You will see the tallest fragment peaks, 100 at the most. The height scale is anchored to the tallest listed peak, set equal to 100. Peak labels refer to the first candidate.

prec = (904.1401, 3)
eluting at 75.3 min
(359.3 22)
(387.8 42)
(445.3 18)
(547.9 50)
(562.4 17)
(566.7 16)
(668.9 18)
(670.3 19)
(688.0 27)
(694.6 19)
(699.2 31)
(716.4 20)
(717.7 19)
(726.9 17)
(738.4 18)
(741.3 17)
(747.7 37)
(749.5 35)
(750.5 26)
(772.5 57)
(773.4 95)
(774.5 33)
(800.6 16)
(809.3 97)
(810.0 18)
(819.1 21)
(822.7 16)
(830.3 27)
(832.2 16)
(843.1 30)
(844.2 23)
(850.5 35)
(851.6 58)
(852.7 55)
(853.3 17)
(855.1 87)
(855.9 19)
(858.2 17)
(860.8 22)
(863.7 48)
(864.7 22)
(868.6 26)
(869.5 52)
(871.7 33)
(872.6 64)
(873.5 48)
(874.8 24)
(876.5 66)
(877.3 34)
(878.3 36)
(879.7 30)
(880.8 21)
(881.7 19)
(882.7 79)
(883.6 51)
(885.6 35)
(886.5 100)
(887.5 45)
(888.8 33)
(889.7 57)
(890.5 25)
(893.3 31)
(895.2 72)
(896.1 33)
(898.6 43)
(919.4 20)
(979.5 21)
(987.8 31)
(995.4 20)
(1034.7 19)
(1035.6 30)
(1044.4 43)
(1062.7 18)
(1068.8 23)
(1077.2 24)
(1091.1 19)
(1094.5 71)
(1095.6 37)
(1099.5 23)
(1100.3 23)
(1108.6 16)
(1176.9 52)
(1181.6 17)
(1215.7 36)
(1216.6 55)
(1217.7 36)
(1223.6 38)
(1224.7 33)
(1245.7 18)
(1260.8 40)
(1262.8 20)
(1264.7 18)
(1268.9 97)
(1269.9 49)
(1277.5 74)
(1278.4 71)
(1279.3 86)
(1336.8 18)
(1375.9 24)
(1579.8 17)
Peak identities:
- 889.7: y5
- 688.0: y9++
- 809.3: y11++
- 1044.4: y15++
- 1176.9: y17++
- 359.3: b1
- 738.4: b4
- 851.6: b5
- 979.5: b6
- 1094.5: b7
- 547.9: b7++
- 1336.8: b9
- 668.9: b9++
- 1268.9: b17++
- 898.6: p-H2O+++
- 890.5: y5 iso1
- 1095.6: b7 iso1
Possible sequences: {"(tmt)-EHQNIQDLEIENEDLK(tmt)ER": "99%"}
Modifications: a TMT 6/10/11-plex tag on the N-terminus and a TMT 6/10/11-plex tag on K16; Molecular formula: C109[13C]8H190N30[15N]2O41; Theoretical neutral mass: 2709.3975 Da; Mass error: +0.3 ppm; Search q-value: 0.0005; Neutral mass: 2709.398 Da

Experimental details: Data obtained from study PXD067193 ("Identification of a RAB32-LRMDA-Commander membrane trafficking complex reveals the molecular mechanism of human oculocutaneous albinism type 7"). Sample organism: Homo sapiens. Sample details: material: GFP-trap pulldown from cultured cells; treatment: GFP-trap pull-down; method: TMT 10plex, high-pH fractionated, SPS-MS3, Proteome Discoverer result file. Proteolysis was carried out with trypsin. Frag. method: CID. Fragment masses are of low resolution, good to about 0.5 m/z.